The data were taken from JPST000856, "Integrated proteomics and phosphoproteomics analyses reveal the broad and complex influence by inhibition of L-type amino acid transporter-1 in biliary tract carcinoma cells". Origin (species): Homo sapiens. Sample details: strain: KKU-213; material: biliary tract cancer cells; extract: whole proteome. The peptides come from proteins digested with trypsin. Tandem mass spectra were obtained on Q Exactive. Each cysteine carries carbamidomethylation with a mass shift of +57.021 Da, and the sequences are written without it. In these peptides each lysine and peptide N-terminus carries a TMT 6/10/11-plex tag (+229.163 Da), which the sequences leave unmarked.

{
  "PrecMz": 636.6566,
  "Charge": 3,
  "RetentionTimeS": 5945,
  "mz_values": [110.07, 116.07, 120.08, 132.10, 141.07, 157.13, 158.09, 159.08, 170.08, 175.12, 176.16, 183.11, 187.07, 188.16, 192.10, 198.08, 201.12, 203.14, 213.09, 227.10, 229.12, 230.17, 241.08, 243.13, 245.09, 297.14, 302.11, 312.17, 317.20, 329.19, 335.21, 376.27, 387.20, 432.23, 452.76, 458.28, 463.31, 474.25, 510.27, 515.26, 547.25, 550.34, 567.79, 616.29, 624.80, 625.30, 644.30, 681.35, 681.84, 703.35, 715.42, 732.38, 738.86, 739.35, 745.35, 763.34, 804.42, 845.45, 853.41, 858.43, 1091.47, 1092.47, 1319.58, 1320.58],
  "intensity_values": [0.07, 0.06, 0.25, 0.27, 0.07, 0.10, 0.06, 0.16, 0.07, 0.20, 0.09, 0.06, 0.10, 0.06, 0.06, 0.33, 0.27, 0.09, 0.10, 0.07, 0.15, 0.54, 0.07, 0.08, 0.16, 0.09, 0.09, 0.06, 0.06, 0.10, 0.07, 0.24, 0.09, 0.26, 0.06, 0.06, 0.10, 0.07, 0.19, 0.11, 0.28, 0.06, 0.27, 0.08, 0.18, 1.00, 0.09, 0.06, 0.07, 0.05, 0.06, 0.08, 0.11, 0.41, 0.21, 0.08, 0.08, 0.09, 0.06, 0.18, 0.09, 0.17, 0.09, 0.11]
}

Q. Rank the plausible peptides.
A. SDN[+0.9840]KDDDIDIDAI
Assignment confidence: confident

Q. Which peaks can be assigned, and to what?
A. 625.30 (b7(2+)), 230.17 (cleaved tag), 739.35 (b9(2+)), 547.25 (b3), 132.10 (y1), 567.79 (b6(2+)), 432.23 (b2), 510.27 (b5(2+)), 738.86 (y11(2+)), 203.14 (y2), 616.29 (b7-H2O(2+)), 681.84 (b8(2+)), 853.41 (b11(2+)), 317.20 (b1), 452.76 (b4(2+)), 681.35 (y10(2+))

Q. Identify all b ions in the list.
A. b1, b2, b3, b4, b5, b6, b7, b8, b9 and b11.

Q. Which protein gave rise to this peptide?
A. Eukaryotic translation initiation factor 5 (EIF5, P55010), residues 419 to 431.

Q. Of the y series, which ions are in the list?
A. y1, y2, y10 and y11.